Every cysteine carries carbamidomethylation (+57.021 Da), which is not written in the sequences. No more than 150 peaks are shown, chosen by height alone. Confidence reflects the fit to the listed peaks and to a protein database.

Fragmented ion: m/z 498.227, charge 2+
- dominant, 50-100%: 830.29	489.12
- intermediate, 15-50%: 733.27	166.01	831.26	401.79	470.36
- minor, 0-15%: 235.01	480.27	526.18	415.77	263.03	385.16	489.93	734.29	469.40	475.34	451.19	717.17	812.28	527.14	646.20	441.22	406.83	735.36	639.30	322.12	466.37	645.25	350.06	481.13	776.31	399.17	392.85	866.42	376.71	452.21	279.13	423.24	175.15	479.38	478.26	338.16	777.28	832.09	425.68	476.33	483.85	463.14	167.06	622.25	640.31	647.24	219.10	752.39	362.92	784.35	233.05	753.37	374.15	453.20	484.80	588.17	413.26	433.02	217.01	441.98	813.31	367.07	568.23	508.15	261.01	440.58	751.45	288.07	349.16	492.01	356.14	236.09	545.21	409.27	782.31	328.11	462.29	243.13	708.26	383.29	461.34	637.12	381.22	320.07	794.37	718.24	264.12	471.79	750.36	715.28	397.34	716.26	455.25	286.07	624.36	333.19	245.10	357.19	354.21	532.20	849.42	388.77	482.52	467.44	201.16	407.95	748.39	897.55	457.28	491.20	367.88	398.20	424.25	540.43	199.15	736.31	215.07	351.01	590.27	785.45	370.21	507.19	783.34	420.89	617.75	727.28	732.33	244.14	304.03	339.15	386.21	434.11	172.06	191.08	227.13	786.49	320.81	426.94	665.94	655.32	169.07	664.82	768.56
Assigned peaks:
* 166.01 = y1+
* 279.13 = y2+
* 646.20 = y5+
* 733.27 = y6+
* 263.03 = b2+
* 350.06 = b3+
* 451.19 = b4+
* 717.17 = b6+
* 830.29 = b7+
* 415.77 = b7++
* 812.28 = b7-H2O+
* 235.01 = a2+
* 322.12 = a3+
* 489.12 = parent-H2O++
* 351.01 = b3+ isotope
* 647.24 = y5+ isotope
* 718.24 = b6+ isotope
* 734.29 = y6+ isotope
* 813.31 = b7-H2O+ isotope
* 831.26 = b7+ isotope
Candidate: DFSTHEIF (almost certain, 99%)
PTMs: none; Theoretical neutral mass: 994.4396 Da; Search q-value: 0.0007; Observed mass: 994.439 Da

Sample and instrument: Conditions of this sample: run type: standard; material: synthetic tryptic peptide pool. MS2 spectra: CID, acquired on Orbitrap Fusion ETD. Fragment masses are of low resolution, good to about 0.5 m/z. The sample consists of synthetic peptides.